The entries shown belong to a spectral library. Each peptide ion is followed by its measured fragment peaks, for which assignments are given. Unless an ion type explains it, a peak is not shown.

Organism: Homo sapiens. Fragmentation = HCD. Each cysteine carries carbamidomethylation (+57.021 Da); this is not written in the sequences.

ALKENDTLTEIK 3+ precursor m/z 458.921
490.2870 100.0% (y4)
129.1023 76.4% (y1-H2O)
260.1965 71.8% (y2)
157.1335 67.3% (a2)
603.3701 66.7% (y5)
147.1127 49.8% (y1)
671.3333 24.5% (b6)
130.0862 23.4% (y1-NH3)
371.2289 20.1% (y3-H2O)
595.8145 19.1% (y10++)
185.1285 18.5% (b2)
326.1691 17.3% (int LTE-H2O)
487.2118 17.2% (int KEND)
344.1805 16.6% (int LTE)
242.1863 15.0% (y2-H2O)
704.4207 14.4% (y6)
772.3745 14.3% (b7)
754.3666 13.7% (b7-H2O)
587.3094 9.9% (y10-NH3++)
389.2370 9.5% (y3)
442.2661 9.4% (b4)
1044.5280 8.7% (y9-H2O)
1062.5236 8.0% (y9)
386.6941 7.6% (b7++)
585.3578 7.5% (y5-H2O)
556.3068 7.2% (b5)
336.1693 4.5% (b6++)
Match confidence: confident